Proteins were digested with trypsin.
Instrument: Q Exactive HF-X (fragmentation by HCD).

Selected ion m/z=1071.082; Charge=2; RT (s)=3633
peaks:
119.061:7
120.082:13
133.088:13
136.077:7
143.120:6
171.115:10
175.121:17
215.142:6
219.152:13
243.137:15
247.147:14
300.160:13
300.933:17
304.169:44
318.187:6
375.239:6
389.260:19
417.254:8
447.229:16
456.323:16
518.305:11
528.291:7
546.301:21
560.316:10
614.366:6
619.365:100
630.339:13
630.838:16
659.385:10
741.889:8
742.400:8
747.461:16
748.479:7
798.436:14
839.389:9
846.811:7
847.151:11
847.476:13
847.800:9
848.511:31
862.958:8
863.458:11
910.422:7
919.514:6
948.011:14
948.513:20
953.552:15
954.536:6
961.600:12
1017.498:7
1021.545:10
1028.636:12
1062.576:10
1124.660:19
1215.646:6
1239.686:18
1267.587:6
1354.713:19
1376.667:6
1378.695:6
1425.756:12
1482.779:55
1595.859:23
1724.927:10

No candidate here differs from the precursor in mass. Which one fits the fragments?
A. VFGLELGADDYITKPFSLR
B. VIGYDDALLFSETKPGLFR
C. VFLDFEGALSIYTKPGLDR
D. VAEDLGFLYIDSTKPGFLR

Option A, VFGLELGADDYITKPFSLR.

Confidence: confident
Fragment assignments:
120.08 immonium F
136.08 immonium Y
143.12 int. GL-CO
171.12 int. GL
175.12 y1
215.14 int. IT
219.15 a2
243.14 int. LE
247.15 b2
300.16 int. GLE
304.17 b3
318.19 int. FGL
375.24 y3
389.26 a4
417.25 b4
447.23 int. FGLE
518.31 a5
528.29 b5-H2O
546.30 b5
619.37 y5
659.39 b6
741.89 y13++
747.46 y6
798.44 y14++
848.51 y7
862.96 y15++
863.46 y15++ isotope
948.01 y17++
948.51 y17++ isotope
961.60 y8
1017.50 b10
1021.55 y18++
1062.58 p-NH3++
1124.66 y9
1239.69 y10
1354.71 y11
1425.76 y12
1482.78 y13
1595.86 y14